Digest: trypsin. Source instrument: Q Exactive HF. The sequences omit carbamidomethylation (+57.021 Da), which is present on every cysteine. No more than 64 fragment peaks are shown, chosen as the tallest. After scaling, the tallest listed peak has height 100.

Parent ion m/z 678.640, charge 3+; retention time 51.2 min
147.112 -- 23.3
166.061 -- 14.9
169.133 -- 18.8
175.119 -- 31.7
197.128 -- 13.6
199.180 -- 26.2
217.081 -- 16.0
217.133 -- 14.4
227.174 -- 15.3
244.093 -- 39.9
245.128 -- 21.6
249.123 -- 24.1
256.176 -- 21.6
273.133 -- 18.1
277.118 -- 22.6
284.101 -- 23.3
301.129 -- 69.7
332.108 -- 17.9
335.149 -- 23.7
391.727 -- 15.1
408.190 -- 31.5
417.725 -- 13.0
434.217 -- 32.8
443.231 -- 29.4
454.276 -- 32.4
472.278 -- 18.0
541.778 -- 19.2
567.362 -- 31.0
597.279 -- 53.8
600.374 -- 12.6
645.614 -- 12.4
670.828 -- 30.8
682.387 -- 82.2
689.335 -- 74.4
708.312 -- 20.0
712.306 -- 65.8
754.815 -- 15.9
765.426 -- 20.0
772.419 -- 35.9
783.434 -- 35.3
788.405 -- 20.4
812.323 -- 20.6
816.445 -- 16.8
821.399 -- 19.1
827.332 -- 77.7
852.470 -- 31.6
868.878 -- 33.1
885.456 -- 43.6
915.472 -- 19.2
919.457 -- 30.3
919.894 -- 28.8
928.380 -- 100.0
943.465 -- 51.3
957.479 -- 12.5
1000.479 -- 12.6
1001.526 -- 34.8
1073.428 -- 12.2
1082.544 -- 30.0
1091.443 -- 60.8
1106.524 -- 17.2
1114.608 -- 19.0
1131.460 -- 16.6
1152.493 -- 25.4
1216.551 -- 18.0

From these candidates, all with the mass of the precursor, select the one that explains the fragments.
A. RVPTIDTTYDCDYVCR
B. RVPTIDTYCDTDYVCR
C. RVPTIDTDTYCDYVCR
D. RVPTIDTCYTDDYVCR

Select D (RVPTIDTCYTDDYVCR). Matched b and y ion counts: 10 for A, 12 for B, 10 for C and 15 for D.

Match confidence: 99%
Matched peaks:
- y1, 175.119
- y2, 335.149
- y3, 434.217
- y4, 597.279
- y5, 712.306
- y6, 827.332
- y7, 928.380
- y8, 1091.443
- b2, 256.176
- b4, 454.276
- b5, 567.362
- b6, 682.387
- b7, 783.434
- b8, 943.465
- b9, 1106.524
- y8-H2O, 1073.428
- b7-H2O, 765.426
- a8, 915.472
- int. TDD, 332.108